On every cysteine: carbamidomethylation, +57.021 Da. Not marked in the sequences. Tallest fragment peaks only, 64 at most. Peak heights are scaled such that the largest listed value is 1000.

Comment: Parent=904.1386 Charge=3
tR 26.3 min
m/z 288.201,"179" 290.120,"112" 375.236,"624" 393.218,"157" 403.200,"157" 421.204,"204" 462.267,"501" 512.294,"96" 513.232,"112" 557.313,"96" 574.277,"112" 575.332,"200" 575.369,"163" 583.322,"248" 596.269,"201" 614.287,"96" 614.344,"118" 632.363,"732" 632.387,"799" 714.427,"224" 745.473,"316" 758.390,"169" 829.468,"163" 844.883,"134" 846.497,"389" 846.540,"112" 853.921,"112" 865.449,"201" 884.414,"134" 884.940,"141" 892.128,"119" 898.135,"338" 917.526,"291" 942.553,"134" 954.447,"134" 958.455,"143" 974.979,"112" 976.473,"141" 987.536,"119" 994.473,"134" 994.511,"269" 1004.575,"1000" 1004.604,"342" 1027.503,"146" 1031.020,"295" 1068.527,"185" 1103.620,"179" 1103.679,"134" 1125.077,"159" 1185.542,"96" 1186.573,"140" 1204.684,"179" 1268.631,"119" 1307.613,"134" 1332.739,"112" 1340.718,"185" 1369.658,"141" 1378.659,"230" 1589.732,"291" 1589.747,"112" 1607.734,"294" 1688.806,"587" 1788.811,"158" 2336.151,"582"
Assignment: YGSLPLSFEPSEAQTVSATLGLSSLR
Confidence: 99%
Chemical formula: C120H192N30O41
Error: +2.9 ppm
Explained intensity: 53%
Bonds covered: 14 of 25
Neutral mass: 2709.394 Da
Residues whose order the peaks leave open: Y1-L4, P5-F8, P10-E12, T19-L20, G21-L22, L25-R26
Marked peaks: {"y2+": 288.201, "y3+": 375.236, "b4-H2O+": 403.200, "b4+": 421.204, "y4+": 462.267, "y6+": 632.363, "y15-NH3++": 758.390, "y8-NH3+": 829.468, "y8+": 846.497, "b8+": 865.449, "p-H2O+++": 898.135, "y9+": 917.526, "b9-H2O+": 976.473, "y10-NH3+": 987.536, "b9+": 994.473, "y10+": 1004.575, "y11+": 1103.620, "y12+": 1204.684, "b12+": 1307.613, "y13+": 1332.739, "b13+": 1378.659, "b15-H2O+": 1589.747, "b15+": 1607.734, "b16-H2O+": 1688.806, "b23+": 2336.151}

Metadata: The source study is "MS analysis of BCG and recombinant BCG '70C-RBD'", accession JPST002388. The sample: organism: Mycobacterium bovis BCG; medium: Sauton medium; extract: SDS-PAGE gel band, in-gel trypsin digest. The proteins were cleaved with trypsin. Acquired on TripleTOF 5600.